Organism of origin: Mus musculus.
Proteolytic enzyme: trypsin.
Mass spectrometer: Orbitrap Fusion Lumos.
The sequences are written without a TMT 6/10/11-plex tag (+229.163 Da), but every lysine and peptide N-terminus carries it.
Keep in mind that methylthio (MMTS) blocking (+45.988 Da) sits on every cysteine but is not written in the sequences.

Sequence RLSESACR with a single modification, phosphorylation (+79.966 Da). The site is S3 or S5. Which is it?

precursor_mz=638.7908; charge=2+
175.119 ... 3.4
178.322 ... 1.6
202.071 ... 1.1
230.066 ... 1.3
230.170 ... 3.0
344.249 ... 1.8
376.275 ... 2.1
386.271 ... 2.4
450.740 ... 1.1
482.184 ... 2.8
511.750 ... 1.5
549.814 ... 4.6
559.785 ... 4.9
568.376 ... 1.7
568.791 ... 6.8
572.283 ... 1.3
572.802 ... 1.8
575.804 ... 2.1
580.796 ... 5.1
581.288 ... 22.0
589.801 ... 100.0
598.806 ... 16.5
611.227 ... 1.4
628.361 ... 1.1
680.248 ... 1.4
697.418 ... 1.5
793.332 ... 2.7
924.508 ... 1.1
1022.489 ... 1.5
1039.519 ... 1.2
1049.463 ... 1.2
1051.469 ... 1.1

The modification lies on S3, hence RLS(+79.97)ESACR. What is seen for y4 at 482.184 and y5 at 611.227 fits S3 and does not fit S5.

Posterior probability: 99%
Fragment matches: 175.119 (y1), 230.170 (intact tag), 386.271 (b1), 482.184 (y4), 568.376 (b3-H3PO4), 589.801 (p-H3PO4(2+)), 611.227 (y5), 680.248 (y6-H3PO4), 697.418 (b4-H3PO4), 793.332 (y7-H3PO4)